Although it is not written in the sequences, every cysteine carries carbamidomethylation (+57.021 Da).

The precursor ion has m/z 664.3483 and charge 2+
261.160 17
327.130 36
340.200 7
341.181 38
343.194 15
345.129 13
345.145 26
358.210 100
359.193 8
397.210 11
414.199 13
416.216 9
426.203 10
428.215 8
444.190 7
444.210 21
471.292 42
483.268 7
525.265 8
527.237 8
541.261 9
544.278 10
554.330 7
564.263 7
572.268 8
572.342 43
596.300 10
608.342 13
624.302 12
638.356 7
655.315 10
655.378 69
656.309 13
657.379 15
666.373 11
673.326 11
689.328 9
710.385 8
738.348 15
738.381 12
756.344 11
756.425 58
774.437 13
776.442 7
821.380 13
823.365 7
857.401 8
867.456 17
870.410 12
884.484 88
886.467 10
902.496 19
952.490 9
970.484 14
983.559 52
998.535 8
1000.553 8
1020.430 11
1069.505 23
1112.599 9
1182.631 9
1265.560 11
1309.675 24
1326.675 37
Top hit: GSAEVQTT[-18.0106]TLPNK 85% or GSAEVQTTT[-18.0106]LPNK 5%
PTMs: dehydration on T8
Monoisotopic mass: 1326.6779 Da
Intensity explained: 61%
Backbone bonds with an ion: 9 of 12
Fragment assignments (top candidate): {"261.160": "y2", "327.130": "b4-H2O", "340.200": "y3-H2O", "341.181": "y3-NH3", "345.145": "b4", "358.210": "y3", "414.199": "int QTT[-18.0106]T", "416.216": "a5", "426.203": "b5-H2O", "428.215": "int AEVQ", "444.210": "b5", "471.292": "y4", "554.330": "y5-H2O", "572.268": "b6", "572.342": "y5", "638.356": "y6-NH3", "655.378": "y6", "738.348": "b8-H2O", "756.425": "y7", "857.401": "b9", "867.456": "y8-NH3", "884.484": "y8", "970.484": "b10", "983.559": "y9", "1112.599": "y10"}

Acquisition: Proteins were cut into peptides with trypsin. Recorded on timsTOF Pro.